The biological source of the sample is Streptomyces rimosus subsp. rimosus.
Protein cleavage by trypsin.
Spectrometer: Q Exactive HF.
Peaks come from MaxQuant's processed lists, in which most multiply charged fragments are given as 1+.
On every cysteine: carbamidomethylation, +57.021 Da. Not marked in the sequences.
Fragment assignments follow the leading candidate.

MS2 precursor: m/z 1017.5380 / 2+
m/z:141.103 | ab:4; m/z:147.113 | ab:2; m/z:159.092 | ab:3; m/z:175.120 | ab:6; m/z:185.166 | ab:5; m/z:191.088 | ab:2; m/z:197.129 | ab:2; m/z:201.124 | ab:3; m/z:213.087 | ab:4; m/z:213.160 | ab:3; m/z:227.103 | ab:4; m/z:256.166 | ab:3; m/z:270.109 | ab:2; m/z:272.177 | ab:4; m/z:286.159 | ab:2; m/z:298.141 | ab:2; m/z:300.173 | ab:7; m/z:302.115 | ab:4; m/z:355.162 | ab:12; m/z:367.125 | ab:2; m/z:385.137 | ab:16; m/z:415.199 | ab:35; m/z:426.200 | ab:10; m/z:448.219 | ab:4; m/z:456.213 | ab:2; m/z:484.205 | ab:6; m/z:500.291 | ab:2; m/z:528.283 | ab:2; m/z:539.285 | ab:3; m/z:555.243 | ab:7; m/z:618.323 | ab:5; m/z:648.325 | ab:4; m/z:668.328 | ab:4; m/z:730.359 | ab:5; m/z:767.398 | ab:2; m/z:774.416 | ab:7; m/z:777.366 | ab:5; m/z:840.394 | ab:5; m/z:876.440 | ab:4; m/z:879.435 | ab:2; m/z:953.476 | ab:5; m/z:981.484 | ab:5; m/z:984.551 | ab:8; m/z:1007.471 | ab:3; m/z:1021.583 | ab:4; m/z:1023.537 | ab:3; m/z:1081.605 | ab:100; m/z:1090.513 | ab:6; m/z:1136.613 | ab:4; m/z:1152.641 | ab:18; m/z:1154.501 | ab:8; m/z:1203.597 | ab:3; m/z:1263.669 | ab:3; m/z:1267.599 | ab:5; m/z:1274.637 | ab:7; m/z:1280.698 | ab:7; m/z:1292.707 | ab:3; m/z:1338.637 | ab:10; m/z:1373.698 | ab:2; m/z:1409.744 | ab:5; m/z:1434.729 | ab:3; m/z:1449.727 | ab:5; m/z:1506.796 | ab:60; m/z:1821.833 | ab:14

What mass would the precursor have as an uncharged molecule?
The expression (m/z − 1.00728) × 2 evaluates to 2033.061 Da.

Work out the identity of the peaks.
{"175.120": "y1", "448.219": "y4", "618.323": "y6", "774.416": "y8", "984.551": "y10", "1081.605": "y11", "1152.641": "y12", "1280.698": "y13", "1409.744": "y14", "1506.796": "y15", "300.173": "b2", "415.199": "b3", "528.283": "b4", "953.476": "b8", "1263.669": "y13-NH3", "272.177": "a2", "500.291": "a4", "227.103": "internal PE", "302.115": "internal WD", "355.162": "internal PEQ", "426.200": "internal PEQA", "159.092": "imm W"}

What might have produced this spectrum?
LWDLPEQAPPIGVAVSGER
Estimated confidence: 0.99
Other contenders: none close

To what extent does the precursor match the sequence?
Calc. m/z 1017.5364, error +1.6 ppm.

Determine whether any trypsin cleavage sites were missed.
Missed sites: 0.